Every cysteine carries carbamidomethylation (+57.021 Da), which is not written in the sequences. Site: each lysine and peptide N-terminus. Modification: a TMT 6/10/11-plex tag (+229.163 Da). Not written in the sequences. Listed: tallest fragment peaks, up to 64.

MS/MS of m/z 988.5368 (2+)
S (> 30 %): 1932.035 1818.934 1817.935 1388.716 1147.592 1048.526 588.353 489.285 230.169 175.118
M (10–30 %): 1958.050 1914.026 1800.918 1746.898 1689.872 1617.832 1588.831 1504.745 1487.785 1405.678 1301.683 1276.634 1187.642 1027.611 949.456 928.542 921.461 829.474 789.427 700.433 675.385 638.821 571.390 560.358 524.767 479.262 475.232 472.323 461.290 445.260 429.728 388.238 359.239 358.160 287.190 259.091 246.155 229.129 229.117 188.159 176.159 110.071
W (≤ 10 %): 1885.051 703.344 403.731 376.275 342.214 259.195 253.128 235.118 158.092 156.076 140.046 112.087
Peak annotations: Imm-R-NH3 = 112.087 | y(1)-NH3 = 158.092 | y(1) = 175.118 | int(VE) = 229.117 | y(2)-NH3 = 229.129 | intact tag = 230.169 | y(2) = 246.155 | int(EE) = 259.091 | a(1) = 259.195 | b(1) = 287.190 | y(3)-NH3 = 342.214 | int(VEE) = 358.160 | y(3) = 359.239 | b(2) = 388.238 | a(3) = 461.290 | y(4) = 472.323 | b(3) = 489.285 | a(4) = 560.358 | y(5) = 571.390 | b(4) = 588.353 | b(5) = 675.385 | y(6) = 700.433 | b(6) = 789.427 | y(7) = 829.474 | a(7) = 921.461 | y(8) = 928.542 | b(7) = 949.456 | y(9) = 1027.611 | b(8) = 1048.526 | b(9) = 1147.592 | y(10) = 1187.642 | b(10) = 1276.634 | y(11) = 1301.683 | y(12) = 1388.716 | b(11) = 1405.678 | y(13) = 1487.785 | b(12) = 1504.745 | y(14) = 1588.831 | b(13) = 1617.832 | y(15) = 1689.872
Proposed sequence: GTTVSNCVVEEVLLAR
Probability: 99%
PTMs: only the fixed ones
Theoretical neutral mass: 1975.0611 Da
Explained intensity: 67%
Cleavages seen: 15 of 15
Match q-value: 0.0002
Neutral mass: 1975.059 Da

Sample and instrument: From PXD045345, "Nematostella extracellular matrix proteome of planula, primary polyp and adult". The sample derives from Nematostella vectensis. The sample: material: decellularized mesoglea (extracellular matrix). Peptides were generated by digestion with trypsin. Instrument for these spectra: Q Exactive.